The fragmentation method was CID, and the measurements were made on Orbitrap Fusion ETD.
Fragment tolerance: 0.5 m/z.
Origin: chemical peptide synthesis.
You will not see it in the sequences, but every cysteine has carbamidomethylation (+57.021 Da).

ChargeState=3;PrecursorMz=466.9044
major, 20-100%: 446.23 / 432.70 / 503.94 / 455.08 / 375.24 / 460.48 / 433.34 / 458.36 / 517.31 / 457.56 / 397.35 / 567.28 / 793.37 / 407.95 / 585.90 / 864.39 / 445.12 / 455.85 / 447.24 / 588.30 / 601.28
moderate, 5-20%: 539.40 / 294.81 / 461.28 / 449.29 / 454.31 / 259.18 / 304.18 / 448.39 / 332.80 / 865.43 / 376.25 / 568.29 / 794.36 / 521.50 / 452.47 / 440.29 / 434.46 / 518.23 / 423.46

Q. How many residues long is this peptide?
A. Residue count: 13.

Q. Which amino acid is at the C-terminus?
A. Arginine, written R.

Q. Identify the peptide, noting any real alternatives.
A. EVERAPEAAAAER, 0.99

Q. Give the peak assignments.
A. 304.18: y2, 375.24: y3, 446.23: y4, 517.31: y5, 259.18: y5++, 588.30: y6, 294.81: y6++, 407.95: y8++, 521.50: y10++, 585.90: y11++, 567.28: b5-H2O, 332.80: b6-H2O++, 793.37: b7-H2O, 397.35: b7-H2O++, 864.39: b8-H2O, 432.70: b8-H2O++, 503.94: b10-H2O++, 539.40: b11-H2O++, 376.25: y3 M+1, 447.24: y4 M+1, 518.23: y5 M+1, 794.36: b7-H2O M+1, 865.43: b8-H2O M+1

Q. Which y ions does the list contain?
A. y2, y3, y4, y5, y6, y8, y10 and y11.